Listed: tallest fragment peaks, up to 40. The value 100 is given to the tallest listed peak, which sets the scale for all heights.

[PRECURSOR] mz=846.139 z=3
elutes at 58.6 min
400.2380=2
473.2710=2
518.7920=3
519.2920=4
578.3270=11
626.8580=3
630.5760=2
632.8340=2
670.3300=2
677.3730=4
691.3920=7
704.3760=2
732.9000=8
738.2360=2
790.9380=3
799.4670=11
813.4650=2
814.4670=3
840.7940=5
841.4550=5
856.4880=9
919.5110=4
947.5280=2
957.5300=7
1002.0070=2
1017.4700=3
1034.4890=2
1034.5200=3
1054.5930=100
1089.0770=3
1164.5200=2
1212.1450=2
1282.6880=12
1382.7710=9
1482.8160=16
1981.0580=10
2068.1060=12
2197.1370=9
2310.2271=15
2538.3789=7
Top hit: LLLESSGLKPEDVTPTGPNNIITK
Estimated confidence: 0.99
Alternative assignments: none
Molecular formula: C112H190N28O38; Matched intensity: 77%
Matched peaks:
400.2380=2 (y7^2)
473.2710=2 (?)
518.7920=3 (y10-18^2)
519.2920=4 (y10-17^2)
578.3270=11 (y11^2)
626.8580=3 (?)
630.5760=2 (?)
632.8340=2 (b12-18^2)
670.3300=2 (?)
677.3730=4 (?)
691.3920=7 (b13^2)
704.3760=2 (?)
732.9000=8 (b14-18^2)
738.2360=2 (?)
790.9380=3 (?)
799.4670=11 (y7)
813.4650=2 (b8)
814.4670=3 (?)
840.7940=5 (?)
841.4550=5 (?)
856.4880=9 (y8)
919.5110=4 (?)
947.5280=2 (y18^2)
957.5300=7 (y9)
1002.0070=2 (?)
1017.4700=3 (?)
1034.4890=2 (?)
1034.5200=3 (?)
1054.5930=100 (y10)
1089.0770=3 (?)
1164.5200=2 (?)
1212.1450=2 (y23^2)
1282.6880=12 (b12)
1382.7710=9 (?)
1482.8160=16 (b14)
1981.0580=10 (y19)
2068.1060=12 (y20)
2197.1370=9 (y21)
2310.2271=15 (y22)
2538.3789=7 (?)

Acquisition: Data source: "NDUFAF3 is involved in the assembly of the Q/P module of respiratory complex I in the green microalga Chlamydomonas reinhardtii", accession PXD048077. The sample was obtained from Chlamydomonas reinhardtii. Recorded for this sample: material: purified mitochondria; extract: immunoprecipitation eluate. The proteins had been digested by trypsin. The instrument in this experiment was Q Exactive.